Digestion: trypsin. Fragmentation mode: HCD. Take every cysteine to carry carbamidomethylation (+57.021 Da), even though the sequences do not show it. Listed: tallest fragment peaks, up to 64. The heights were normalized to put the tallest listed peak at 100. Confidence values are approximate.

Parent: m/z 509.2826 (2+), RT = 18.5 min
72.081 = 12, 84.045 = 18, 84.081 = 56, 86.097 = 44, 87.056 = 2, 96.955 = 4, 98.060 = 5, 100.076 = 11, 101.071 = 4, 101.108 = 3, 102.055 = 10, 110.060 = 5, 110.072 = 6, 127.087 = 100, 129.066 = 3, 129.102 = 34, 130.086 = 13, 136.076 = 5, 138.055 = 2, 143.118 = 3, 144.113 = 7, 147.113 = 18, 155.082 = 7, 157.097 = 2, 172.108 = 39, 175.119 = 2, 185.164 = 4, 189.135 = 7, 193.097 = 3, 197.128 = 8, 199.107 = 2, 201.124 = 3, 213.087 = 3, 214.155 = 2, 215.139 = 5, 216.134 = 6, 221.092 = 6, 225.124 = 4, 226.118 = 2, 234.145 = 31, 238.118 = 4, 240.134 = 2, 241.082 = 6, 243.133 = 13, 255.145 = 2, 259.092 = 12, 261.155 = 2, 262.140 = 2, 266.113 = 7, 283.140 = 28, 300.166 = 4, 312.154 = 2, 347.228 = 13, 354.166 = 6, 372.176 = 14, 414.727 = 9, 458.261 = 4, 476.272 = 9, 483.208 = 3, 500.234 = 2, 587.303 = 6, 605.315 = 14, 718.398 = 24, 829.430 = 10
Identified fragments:
- 147.113: y1
- 234.145: y2
- 347.228: y3
- 476.272: y4
- 605.315: y5
- 718.398: y6
- 172.108: b1
- 300.166: b2
- 129.102: y1-H2O
- 130.086: y1-NH3
- 216.134: y2-H2O
- 458.261: y4-H2O
- 587.303: y5-H2O
- 829.430: y7-NH3
- 414.727: y7-H2O^2+
- 283.140: b2-NH3
- 144.113: a1
- 354.166: internal IEE-H2O
- 372.176: internal IEE
- 500.234: internal QIEE
- 84.045: E-H2O immonium
- 84.081: K-NH3 immonium
- 86.097: L/I immonium
- 101.071: Q immonium
- 101.108: K immonium
- 102.055: E immonium
Proposed peptides:
  [Carbamyl]-KQIEELSK (0.45)
  K[Carbamyl]QIEELSK (0.45)
The fragments leave the site open.
Observed mass: 1016.551 Da